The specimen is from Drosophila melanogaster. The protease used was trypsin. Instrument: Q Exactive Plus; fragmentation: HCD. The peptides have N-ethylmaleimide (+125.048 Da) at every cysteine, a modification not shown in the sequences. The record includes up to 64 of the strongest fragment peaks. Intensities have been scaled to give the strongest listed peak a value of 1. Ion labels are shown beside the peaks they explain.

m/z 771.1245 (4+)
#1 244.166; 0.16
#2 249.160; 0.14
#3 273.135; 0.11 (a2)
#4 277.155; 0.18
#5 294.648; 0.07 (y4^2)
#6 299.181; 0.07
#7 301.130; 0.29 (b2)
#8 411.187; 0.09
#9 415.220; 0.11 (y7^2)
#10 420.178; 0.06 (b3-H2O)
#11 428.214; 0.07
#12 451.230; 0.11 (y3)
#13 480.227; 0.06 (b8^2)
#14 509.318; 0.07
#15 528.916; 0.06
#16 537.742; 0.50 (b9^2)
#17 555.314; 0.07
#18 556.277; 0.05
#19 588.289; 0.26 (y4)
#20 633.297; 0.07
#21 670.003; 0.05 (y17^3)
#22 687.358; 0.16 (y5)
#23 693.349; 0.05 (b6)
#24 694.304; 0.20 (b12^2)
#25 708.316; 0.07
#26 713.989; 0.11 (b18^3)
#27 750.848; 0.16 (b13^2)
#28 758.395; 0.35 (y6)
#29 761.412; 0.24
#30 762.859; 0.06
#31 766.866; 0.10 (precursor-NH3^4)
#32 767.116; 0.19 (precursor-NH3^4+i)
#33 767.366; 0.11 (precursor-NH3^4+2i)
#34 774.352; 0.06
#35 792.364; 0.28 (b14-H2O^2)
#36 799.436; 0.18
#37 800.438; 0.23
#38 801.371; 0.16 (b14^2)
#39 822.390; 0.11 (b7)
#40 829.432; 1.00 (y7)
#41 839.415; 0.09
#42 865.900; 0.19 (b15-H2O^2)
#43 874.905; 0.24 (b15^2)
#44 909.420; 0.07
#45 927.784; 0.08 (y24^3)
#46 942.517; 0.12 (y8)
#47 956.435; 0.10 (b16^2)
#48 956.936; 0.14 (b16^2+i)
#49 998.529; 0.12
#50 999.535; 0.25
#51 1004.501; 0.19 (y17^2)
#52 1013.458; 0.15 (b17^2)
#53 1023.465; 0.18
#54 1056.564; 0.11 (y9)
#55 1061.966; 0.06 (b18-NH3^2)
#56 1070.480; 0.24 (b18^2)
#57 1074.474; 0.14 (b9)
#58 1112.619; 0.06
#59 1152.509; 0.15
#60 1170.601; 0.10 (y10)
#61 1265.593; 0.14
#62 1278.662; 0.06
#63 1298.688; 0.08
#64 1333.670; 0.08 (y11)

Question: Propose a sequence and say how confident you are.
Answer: HYHAAIEHDPTDITFYNNIAAVHFER (prob. 99%)
Further peaks fit a co-eluting peptide: QLDAIAQPFPVDPK [z=2] - y2 244.17, b4 428.21, y5 555.31, y7 799.44, y9 998.53